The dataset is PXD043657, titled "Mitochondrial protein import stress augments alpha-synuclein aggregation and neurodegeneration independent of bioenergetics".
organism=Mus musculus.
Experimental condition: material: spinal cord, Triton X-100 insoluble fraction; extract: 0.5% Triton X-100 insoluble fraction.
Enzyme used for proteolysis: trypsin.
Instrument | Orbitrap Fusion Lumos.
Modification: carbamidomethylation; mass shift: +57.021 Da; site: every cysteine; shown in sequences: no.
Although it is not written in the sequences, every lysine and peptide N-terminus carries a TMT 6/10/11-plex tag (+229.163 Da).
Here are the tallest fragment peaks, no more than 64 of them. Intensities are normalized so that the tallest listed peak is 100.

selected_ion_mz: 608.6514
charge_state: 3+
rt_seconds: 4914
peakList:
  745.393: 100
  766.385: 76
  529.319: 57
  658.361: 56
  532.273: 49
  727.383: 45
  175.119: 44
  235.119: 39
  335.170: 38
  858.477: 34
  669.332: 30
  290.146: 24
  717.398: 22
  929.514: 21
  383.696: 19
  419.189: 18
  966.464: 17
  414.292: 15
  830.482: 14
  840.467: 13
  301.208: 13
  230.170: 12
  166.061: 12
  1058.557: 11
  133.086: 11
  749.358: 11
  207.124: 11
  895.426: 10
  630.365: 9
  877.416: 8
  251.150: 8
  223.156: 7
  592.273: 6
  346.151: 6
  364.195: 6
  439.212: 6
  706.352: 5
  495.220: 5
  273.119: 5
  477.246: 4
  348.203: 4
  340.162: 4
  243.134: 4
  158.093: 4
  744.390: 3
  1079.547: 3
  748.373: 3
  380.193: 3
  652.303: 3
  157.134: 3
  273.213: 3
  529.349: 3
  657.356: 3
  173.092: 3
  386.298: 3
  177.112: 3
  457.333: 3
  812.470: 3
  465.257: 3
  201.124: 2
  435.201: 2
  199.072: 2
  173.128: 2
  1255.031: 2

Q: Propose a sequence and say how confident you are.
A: ALDESLAEPHLEDR
Estimated probability: 0.99

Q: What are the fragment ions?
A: 158.093 y1-NH3 | 173.128 internal-SL-CO | 175.119 y1 | 201.124 internal-SL | 207.124 internal-PH-CO | 223.156 internal-HL-CO | 230.170 intact tag | 235.119 internal-PH | 243.134 internal-LE | 251.150 internal-HL | 273.119 y2-NH3 | 273.213 a1 | 290.146 y2 | 301.208 b1 | 335.170 y5++ | 348.203 internal-PHL | 380.193 internal-HLE | 383.696 y6++ | 386.298 a2 | 414.292 b2 | 419.189 y3 | 435.201 internal-AEPH | 439.212 y7-H2O++ | 477.246 internal-EPHL | 495.220 internal-HLED | 529.319 b3 | 532.273 y4 | 592.273 internal-PHLED | 630.365 a4 | 652.303 y5-NH3 | 658.361 b4 | 669.332 y5 | 717.398 a5 | 727.383 b5-H2O | 745.393 b5 | 748.373 y6-H2O | 749.358 y6-NH3 | 766.385 y6 | 830.482 a6 | 840.467 b6-H2O | 858.477 b6 | 877.416 y7-H2O | 895.426 y7 | 929.514 b7 | 966.464 y8 | 1058.557 b8 | 1079.547 y9

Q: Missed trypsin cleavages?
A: No missed sites.